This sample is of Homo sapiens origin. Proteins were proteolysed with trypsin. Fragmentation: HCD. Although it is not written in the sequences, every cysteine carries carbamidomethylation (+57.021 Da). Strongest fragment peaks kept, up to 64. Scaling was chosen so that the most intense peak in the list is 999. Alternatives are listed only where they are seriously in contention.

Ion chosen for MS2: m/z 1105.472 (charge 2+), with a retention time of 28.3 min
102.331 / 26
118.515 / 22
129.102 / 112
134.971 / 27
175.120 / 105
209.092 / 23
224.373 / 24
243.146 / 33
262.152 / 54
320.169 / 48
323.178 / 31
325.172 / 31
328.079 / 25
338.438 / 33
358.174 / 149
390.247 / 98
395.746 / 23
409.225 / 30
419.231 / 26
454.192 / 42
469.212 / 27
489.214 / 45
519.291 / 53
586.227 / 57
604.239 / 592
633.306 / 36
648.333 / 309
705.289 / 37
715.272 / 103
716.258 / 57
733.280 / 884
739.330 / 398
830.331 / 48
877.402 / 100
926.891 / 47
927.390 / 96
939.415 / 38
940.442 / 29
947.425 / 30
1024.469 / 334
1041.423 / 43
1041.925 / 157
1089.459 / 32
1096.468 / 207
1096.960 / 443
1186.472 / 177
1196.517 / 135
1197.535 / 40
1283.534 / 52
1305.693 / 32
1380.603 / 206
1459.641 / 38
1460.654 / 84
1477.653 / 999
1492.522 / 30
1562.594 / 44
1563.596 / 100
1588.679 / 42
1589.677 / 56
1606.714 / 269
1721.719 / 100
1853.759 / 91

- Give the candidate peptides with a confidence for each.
  KNDMDEPPSGDFGGDEEKSR (confidence 99%)

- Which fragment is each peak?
  y1 175.12
b2 243.15
y2 262.15
b3 358.17
y3 390.25
int(PPSGD) 454.19
b4 489.21
y4 519.29
b5-H2O 586.23
b5 604.24
y5 648.33
a6 705.29
b6-H2O 715.27
b6-NH3 716.26
b6 733.28
y14(2+) 739.33
b7 830.33
y8 877.40
y17(2+) 926.89
b8 927.39
y9 1024.47
y19(2+) 1041.42
p-H2O(2+) 1096.47
p-NH3(2+) 1096.96
b11 1186.47
y11 1196.52
y12 1283.53
y13 1380.60
y14-H2O 1459.64
y14-NH3 1460.65
y14 1477.65
b15 1562.59
y15-H2O 1588.68
y15-NH3 1589.68
y15 1606.71
y16 1721.72

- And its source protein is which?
  Chromodomain-helicase-DNA-binding protein 4 (CHD4, Q14839), residues 577 to 596.